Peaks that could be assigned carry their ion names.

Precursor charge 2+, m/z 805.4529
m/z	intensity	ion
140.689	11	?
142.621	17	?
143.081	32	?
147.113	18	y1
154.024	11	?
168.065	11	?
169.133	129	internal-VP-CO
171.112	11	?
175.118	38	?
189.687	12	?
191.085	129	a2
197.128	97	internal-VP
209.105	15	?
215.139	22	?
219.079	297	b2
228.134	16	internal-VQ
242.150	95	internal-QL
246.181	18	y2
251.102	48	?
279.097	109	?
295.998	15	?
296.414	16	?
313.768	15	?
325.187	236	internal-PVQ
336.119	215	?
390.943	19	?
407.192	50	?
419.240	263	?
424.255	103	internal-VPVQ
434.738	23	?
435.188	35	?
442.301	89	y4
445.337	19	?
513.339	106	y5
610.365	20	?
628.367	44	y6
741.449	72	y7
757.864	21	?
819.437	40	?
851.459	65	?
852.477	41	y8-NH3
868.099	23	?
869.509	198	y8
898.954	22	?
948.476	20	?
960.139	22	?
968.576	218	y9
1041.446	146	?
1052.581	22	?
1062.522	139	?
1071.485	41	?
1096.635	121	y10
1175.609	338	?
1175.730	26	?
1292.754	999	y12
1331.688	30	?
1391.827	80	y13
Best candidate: SMVPVQVQLDAPVVK 99%
Mods: none; Calculated mass: 1608.8909 Da; Intensity explained: 61%; Cleavages seen: 11 of 14; Precursor neutral mass: 1608.891 Da; Order not fixed by the main ion series: S1-M2, P4-V5, P12-V13

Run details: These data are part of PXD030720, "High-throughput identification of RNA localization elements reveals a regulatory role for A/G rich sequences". Species sampled: Mus musculus. Experimental condition: material: RNA pull-down eluate from differentiated neuronal cell lysate; extract: desthiobiotinylated RNA affinity purification. Digestion protease: trypsin. Data were collected on Q Exactive HF. Fragment peaks have been charge-reduced to 1+ wherever their charge could be determined.